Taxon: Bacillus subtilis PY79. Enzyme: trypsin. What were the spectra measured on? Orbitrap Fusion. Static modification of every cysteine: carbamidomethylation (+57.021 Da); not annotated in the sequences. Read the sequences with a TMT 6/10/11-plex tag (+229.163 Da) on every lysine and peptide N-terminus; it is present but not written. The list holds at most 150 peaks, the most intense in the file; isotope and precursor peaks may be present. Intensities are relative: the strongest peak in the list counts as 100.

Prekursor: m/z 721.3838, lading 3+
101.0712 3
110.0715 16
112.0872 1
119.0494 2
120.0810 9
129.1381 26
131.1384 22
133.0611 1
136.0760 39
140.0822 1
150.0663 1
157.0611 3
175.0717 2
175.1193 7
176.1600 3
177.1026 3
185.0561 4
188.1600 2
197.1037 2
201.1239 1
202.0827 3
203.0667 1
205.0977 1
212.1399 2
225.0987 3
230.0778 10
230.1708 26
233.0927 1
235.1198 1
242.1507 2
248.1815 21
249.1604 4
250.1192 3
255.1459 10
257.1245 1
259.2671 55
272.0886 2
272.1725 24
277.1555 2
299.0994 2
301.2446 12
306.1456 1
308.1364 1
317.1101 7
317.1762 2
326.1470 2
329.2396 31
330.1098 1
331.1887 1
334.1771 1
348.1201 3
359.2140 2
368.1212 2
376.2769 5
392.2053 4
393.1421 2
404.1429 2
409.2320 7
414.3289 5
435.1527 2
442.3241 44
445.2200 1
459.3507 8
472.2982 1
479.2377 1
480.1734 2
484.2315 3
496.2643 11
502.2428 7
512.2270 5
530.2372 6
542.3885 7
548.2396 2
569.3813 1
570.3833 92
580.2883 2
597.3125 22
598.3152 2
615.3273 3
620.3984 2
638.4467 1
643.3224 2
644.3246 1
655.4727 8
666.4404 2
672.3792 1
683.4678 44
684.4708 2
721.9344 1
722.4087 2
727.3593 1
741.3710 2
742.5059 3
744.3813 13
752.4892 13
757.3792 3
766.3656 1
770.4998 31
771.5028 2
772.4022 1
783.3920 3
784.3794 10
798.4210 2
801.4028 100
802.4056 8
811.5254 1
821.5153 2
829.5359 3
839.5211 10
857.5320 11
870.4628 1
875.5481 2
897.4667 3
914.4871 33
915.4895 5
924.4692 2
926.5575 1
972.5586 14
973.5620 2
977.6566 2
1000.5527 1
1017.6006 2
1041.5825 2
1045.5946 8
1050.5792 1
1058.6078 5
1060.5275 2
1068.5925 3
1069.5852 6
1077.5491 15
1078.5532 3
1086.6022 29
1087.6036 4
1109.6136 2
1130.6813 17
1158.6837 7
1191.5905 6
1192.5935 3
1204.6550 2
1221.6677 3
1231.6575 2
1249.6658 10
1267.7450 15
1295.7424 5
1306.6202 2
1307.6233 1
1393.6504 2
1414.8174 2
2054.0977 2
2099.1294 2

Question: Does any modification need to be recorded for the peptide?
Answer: No reportable modification.

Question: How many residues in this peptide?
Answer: Peptide length = 17 residues.

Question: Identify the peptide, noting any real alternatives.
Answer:
1. VIQLSSNNYLGFTSHPR, 90%

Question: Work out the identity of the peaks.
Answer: imm. Q = 101.0712 | imm. H = 110.0715 | imm. R-NH3 = 112.0872 | imm. F = 120.0810 | reporter = 129.1381 | reporter = 131.1384 | imm. Y = 136.0760 | int SS-H2O = 157.0611 | int SS = 175.0717 | y1 = 175.1193 | int GF-CO = 177.1026 | int SH-CO = 197.1037 | int LS = 201.1239 | int SN = 202.0827 | int GF = 205.0977 | int SH = 225.0987 | intact tag = 230.1708 | int HP = 235.1198 | int IQ = 242.1507 | int YL-CO = 249.1604 | y2-NH3 = 255.1459 | y2 = 272.1725 | int YL = 277.1555 | a1 = 301.2446 | int GFT = 306.1456 | int TSH-H2O = 308.1364 | int TSH = 326.1470 | b1 = 329.2396 | int YLG = 334.1771 | y3-NH3 = 392.2053 | y3 = 409.2320 | a2 = 414.3289 | b2 = 442.3241 | y4-NH3 = 479.2377 | y4 = 496.2643 | a3 = 542.3885 | b3 = 570.3833 | y5-NH3 = 580.2883 | y5 = 597.3125 | y5 iso1 = 598.3152 | a4 = 655.4727 | b4-NH3 = 666.4404 | b4 = 683.4678 | b4 iso1 = 684.4708 | y6-NH3 = 727.3593 | a5 = 742.5059 | y6 = 744.3813 | b5-H2O = 752.4892 | b5 = 770.4998 | b5 iso1 = 771.5028 | y7-H2O = 783.3920 | y7-NH3 = 784.3794 | y7 = 801.4028 | y7 iso1 = 802.4056 | a6 = 829.5359 | b6-H2O = 839.5211 | b6 = 857.5320 | y8-NH3 = 897.4667 | y8 = 914.4871 | y8 iso1 = 915.4895 | y9-NH3 = 1060.5275 | b8-NH3 = 1068.5925 | y9 = 1077.5491 | y9 iso1 = 1078.5532 | y10 = 1191.5905 | y10 iso1 = 1192.5935 | b9-NH3 = 1231.6575

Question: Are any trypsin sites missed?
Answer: Missed sites: 0.

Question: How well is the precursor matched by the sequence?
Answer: Calc. m/z 721.3900, error -8.7 ppm.